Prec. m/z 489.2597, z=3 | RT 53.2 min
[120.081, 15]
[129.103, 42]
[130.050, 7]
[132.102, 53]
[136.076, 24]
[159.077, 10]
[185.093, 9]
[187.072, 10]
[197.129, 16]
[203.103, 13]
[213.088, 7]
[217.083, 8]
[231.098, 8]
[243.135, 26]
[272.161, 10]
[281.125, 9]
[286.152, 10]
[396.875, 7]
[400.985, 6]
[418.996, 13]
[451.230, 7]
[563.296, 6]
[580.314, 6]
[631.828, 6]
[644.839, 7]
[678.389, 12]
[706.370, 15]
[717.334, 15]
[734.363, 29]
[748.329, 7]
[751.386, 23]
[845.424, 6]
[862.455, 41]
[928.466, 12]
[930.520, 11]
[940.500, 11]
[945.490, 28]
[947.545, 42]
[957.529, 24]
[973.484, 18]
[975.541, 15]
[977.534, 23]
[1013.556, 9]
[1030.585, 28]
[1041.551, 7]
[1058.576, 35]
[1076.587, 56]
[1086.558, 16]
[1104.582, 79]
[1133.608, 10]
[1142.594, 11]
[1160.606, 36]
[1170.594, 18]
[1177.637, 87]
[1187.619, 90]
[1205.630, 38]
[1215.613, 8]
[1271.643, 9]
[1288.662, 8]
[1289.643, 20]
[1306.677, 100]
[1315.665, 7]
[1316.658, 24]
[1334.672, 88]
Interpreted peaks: 132.102 = y1 +L; 286.152 = b2 +RE; 734.363 = b5 +YRE; 862.455 = b6 +K; 975.541 = b7 +I; 1104.582 = b8 +E; 1205.630 = b9 +T; 1334.672 = b10 +E; 243.135 = y2-H2O; 717.334 = b5-NH3; 845.424 = b6-NH3; 957.529 = b7-H2O; 1187.619 = b9-H2O; 1316.658 = b10-H2O; 706.370 = a5; 947.545 = a7; 1076.587 = a8; 1177.637 = a9; 1306.677 = a10; 136.076 = immonium Y
Top hit: REYREKIETEL
ID confidence: confident, 99%
Monoisotopic mass: 1464.7573 Da
Precursor mass error: +0.0 ppm
Intensity explained: 59%
Stretches of unproven order: R1-E2, Y3-E5

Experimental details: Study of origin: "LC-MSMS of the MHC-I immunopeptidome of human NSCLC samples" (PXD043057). The biological material was derived from Homo sapiens. The sample: material: lung tumor tissue; clinical group: non-small cell lung carcinoma; extract: MHC class I immunoprecipitation (W6/32), eluted peptides. Measurement was carried out with no protease digestion. Tandem mass spectra were obtained on orbitrap.